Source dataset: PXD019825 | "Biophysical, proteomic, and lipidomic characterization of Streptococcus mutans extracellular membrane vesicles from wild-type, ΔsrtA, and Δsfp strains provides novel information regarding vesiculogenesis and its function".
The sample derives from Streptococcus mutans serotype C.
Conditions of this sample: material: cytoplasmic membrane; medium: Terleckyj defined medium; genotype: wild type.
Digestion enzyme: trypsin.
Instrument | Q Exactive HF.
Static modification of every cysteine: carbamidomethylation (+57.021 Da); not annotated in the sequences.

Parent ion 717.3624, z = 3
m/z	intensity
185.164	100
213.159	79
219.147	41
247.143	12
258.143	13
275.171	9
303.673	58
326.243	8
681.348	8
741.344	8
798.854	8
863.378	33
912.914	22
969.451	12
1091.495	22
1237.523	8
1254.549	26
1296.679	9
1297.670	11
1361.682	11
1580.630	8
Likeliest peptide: IVIVEDNIYSGREEEEQK
Certainty: fairly confident, 90%
Formula: C92H148N24O35
Calculated mass: 2149.0539 Da
Share of listed intensity explained: 69%
Bond coverage: 8 of 17
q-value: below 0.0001
Protein's organism: Streptococcus mutans
Measured neutral mass: 2149.065 Da
Peak annotations: y2 275.17 | y9 1091.50 | y10 1254.55 | y12++ 741.34 | y13++ 798.85 | y14++ 863.38 | y15++ 912.91 | y16++ 969.45 | b2 213.16 | b3 326.24 | y2-NH3 258.14 | y10-NH3 1237.52 | a2 185.16